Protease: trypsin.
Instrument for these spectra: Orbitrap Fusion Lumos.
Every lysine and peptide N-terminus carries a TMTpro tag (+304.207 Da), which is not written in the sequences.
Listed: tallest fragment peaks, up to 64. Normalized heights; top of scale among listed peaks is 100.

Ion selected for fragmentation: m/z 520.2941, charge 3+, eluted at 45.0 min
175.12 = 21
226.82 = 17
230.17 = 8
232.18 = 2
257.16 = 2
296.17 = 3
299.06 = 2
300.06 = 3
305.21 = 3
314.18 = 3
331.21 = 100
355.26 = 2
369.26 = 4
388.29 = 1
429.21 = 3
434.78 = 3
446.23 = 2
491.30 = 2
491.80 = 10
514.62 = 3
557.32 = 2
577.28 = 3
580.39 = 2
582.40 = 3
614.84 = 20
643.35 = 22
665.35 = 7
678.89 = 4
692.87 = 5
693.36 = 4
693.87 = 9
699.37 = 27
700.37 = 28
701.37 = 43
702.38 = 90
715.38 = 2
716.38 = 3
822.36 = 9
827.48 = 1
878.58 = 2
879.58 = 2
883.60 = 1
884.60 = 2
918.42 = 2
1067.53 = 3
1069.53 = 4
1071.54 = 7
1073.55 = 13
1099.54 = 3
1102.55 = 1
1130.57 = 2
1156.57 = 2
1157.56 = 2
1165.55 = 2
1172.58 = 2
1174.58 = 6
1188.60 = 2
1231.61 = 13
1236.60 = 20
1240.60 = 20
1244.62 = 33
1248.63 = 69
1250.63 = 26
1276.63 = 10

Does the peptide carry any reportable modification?
No, nothing to report.

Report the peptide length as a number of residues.
Number of residues: 8.

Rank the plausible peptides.
1. KMNMDGVR (99%)

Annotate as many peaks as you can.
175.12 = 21 y1
226.82 = 17 ?
230.17 = 8 ?
232.18 = 2 ?
257.16 = 2 y2-NH3
296.17 = 3 ?
299.06 = 2 ?
300.06 = 3 ?
305.21 = 3 whole tag
314.18 = 3 y3-NH3
331.21 = 100 y3
355.26 = 2 ?
369.26 = 4 b1²⁺
388.29 = 1 ?
429.21 = 3 y4-NH3
434.78 = 3 b2²⁺
446.23 = 2 y4
491.30 = 2 ?
491.80 = 10 b3²⁺
514.62 = 3 parent-NH3³⁺
557.32 = 2 b4²⁺
577.28 = 3 y5
580.39 = 2 ?
582.40 = 3 ?
614.84 = 20 b5²⁺
643.35 = 22 b6²⁺
665.35 = 7 ?
678.89 = 4 ?
692.87 = 5 ?
693.36 = 4 ?
693.87 = 9 ?
699.37 = 27 ?
700.37 = 28 ?
701.37 = 43 ?
702.38 = 90 ?
715.38 = 2 ?
716.38 = 3 ?
822.36 = 9 y7
827.48 = 1 ?
878.58 = 2 ?
879.58 = 2 ?
883.60 = 1 ?
884.60 = 2 ?
918.42 = 2 ?
1067.53 = 3 ?
1069.53 = 4 ?
1071.54 = 7 ?
1073.55 = 13 ?
1099.54 = 3 ?
1102.55 = 1 ?
1130.57 = 2 ?
1156.57 = 2 ?
1157.56 = 2 ?
1165.55 = 2 ?
1172.58 = 2 ?
1174.58 = 6 ?
1188.60 = 2 ?
1231.61 = 13 ?
1236.60 = 20 ?
1240.60 = 20 ?
1244.62 = 33 ?
1248.63 = 69 ?
1250.63 = 26 ?
1276.63 = 10 ?

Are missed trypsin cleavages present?
The peptide has 1, after K1.

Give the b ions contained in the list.
b1, b2, b3, b4, b5 and b6.

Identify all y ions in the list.
y1, y3, y4, y5 and y7.

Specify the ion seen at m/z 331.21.
Ion y3 is the peak at m/z 331.21: the last 3 residues (GVR), charge 1+.